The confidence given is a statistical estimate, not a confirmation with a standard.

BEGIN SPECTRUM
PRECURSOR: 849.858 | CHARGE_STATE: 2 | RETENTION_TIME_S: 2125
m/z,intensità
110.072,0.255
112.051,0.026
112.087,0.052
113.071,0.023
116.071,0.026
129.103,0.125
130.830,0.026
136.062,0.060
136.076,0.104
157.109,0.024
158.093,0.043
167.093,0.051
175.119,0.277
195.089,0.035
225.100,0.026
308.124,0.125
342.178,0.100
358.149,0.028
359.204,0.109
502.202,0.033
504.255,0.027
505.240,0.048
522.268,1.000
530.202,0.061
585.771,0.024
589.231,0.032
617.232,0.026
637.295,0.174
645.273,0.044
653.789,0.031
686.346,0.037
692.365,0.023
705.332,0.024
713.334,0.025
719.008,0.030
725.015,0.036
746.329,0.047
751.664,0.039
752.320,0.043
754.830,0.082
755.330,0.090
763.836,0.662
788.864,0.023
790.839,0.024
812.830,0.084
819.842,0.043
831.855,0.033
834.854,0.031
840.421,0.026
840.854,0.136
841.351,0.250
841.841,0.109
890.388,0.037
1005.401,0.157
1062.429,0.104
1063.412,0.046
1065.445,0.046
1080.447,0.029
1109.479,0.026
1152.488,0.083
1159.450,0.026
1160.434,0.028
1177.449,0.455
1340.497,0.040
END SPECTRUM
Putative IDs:
- (+57.02)-DYGHSSSRDDYPSR, probability 80%
- D(+57.02)YGHSSSRDDYPSR, probability 5%
Localization is not certain.
Observed mass: 1697.701 Da
Labelled peaks for the leading candidate:
110.072 → H immonium
112.087 → R-NH3 immonium
136.076 → Y immonium
157.109 → y1-H2O
158.093 → y1-NH3
167.093 → int. GH-CO
175.119 → y1
195.089 → int. GH
225.100 → int. HS
308.124 → a2
342.178 → y3-NH3
358.149 → int. YGH
359.204 → y3
502.202 → a4
504.255 → y4-H2O
505.240 → y4-NH3
522.268 → y4
530.202 → b4
589.231 → b10++
617.232 → b5
637.295 → y5
645.273 → y11-NH3++
653.789 → y11++
752.320 → y6
754.830 → y13-H2O++
755.330 → y13-NH3++
763.836 → y13++
840.854 → precursor-H2O++
841.351 → precursor-NH3++
1062.429 → b9
1152.488 → y10-NH3
1159.450 → b10-H2O
1160.434 → b10-NH3
1177.449 → b10
1340.497 → b11

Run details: Species listed for the study: Escherichia coli and Homo sapiens. The sample: strain: HEK-293; material: cells; method: Q Exactive, data-dependent HCD, unlabeled. Protein cleavage by trypsin. Acquired with HCD fragmentation.